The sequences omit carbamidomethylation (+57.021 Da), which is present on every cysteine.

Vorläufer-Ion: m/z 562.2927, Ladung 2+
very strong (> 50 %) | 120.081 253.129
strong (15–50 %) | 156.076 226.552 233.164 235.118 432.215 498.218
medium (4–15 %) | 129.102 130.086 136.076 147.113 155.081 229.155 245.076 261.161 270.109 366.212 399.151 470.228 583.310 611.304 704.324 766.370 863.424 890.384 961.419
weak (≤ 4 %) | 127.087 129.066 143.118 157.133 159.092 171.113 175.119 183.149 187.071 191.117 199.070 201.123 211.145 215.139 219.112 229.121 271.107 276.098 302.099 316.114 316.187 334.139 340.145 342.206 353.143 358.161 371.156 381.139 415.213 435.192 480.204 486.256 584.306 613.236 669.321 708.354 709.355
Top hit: FLPGDEVIPH
Certainty: almost certain
Modified residues: none
Elemental formula: C53H78N12O15
Calculated mass: 1122.5710 Da
Error: -0.1 ppm
Explained intensity: 66%
From protein: Amidohydrolase (CBS1_01165, A0ABX5QUK1)
Species: Fervidobacterium changbaicum
What each peak is: 120.081 (Imm-F) | 127.087 (internal PG-CO) | 155.081 (internal PG) | 156.076 (y1) | 183.149 (internal LP-CO) | 211.145 (internal LP) | 233.164 (a2) | 235.118 (y2-H2O) | 245.076 (internal DE) | 253.129 (y2) | 261.161 (b2) | 270.109 (internal PGD) | 302.099 (internal GDE) | 366.212 (y3) | 399.151 (internal PGDE) | 432.215 (y8++) | 498.218 (internal PGDEV) | 611.304 (internal PGDEVI) | 709.355 (y6) | 766.370 (y7) | 863.424 (y8)

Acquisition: The sample was taken from Fervidobacterium changbaicum. Sample details: strain: CBS-1; genome: CP026721. Enzymatic digestion was performed using trypsin. MS used: Orbitrap Exploris 480.